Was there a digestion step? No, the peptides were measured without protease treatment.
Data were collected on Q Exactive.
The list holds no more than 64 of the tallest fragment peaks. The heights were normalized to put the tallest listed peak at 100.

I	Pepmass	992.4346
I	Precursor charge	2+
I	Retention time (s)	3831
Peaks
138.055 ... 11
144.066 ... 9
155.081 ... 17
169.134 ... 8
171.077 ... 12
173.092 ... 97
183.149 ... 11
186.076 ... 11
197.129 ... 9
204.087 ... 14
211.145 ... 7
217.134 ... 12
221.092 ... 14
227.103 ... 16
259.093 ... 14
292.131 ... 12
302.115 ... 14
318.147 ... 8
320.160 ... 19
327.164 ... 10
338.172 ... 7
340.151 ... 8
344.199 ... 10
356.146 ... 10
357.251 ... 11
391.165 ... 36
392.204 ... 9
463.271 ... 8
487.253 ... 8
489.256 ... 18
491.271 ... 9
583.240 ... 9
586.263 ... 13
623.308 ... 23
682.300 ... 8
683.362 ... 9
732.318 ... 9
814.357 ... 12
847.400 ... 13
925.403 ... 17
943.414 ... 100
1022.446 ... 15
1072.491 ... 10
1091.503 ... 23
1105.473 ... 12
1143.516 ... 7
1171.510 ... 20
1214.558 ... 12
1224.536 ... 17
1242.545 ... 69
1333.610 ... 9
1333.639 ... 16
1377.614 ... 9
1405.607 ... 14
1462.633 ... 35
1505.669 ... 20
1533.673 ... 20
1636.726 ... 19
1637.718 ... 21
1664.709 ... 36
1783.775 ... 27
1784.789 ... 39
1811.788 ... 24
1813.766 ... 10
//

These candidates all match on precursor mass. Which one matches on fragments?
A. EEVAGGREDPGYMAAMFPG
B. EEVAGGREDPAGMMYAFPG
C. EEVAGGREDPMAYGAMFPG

C

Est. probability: 99%
Peaks accounted for: y2-18 at 155.081; y2 at 173.092; YG internal at 221.092; b2 at 259.093; AYG internal at 292.131; y3 at 320.160; b3-18 at 340.151; b11(2+) at 586.263; b9-18 at 925.403; b9 at 943.414; b10-18 at 1022.446; a11 at 1143.516; b11 at 1171.510; a12 at 1214.558; b12-18 at 1224.536; b12 at 1242.545; a13 at 1377.614; b13 at 1405.607; b14 at 1462.633; a15 at 1505.669; b15 at 1533.673; b16 at 1664.709; a17 at 1783.775; a17 isotope at 1784.789; b17 at 1811.788